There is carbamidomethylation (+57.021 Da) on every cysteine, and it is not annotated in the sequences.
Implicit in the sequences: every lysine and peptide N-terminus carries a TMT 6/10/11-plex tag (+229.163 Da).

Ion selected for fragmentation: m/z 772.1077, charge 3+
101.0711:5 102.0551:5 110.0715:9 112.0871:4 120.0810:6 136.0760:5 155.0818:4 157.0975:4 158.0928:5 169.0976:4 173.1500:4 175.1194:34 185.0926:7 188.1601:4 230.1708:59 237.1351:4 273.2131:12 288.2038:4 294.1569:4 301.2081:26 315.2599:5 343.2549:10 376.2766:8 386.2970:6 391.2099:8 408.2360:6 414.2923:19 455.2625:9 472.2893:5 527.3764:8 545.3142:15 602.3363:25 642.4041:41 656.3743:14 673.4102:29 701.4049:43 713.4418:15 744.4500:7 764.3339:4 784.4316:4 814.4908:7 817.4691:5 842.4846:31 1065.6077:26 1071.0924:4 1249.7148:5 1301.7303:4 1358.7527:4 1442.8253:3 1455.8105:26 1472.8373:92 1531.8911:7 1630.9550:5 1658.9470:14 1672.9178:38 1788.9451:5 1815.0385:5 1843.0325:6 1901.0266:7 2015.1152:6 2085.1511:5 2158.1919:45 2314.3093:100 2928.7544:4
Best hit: AILDAEPGPRPALQPSPSIR
Estimated probability: 0.99
Chemical formula: C100[13C]4H173N28[15N]O30
Monoisotopic mass: 2313.3008 Da
Mass error: +0.2 ppm
Explained intensity: 71%
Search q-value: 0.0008
Protein match: TBC1 domain family member 10A (TBC1D10A, Q9BXI6)
Measured neutral mass: 2313.301 Da
Order taken from the database: P7-R10, P11-L13, P15-S16, P17-S18
Peak identities:
  175.1194 y1
  288.2038 y2
  472.2893 y4
  656.3743 y6
  784.4316 y7
  1065.6077 y10
  1472.8373 y14
  1672.9178 y16
  1901.0266 y18
  301.2081 b1
  414.2923 b2
  527.3764 b3
  642.4041 b4
  713.4418 b5
  842.4846 b6
  1249.7148 b10
  1658.9470 b14
  1843.0325 b16
  158.0928 y1-NH3
  455.2625 y4-NH3
  1301.7303 y12-NH3
  1358.7527 y13-NH3
  1455.8105 y14-NH3
  273.2131 a1
  386.2970 a2
  814.4908 a6
  1630.9550 a14
  1815.0385 a16
  2314.3093 p
  155.0818 int PG
  157.0975 int PS-CO
  169.0976 int PA
  185.0926 int PS
  408.2360 int PGPR
  101.0711 immonium Q
  102.0551 immonium E
  112.0871 immonium R-NH3
  230.1708 whole tag

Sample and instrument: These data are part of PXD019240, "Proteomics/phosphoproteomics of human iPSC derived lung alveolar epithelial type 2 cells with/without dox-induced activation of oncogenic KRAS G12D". Sample species: Homo sapiens. Protease used: trypsin. Instrument | Q Exactive HF-X. The software merged each recognised isotope cluster into one peak at charge 1.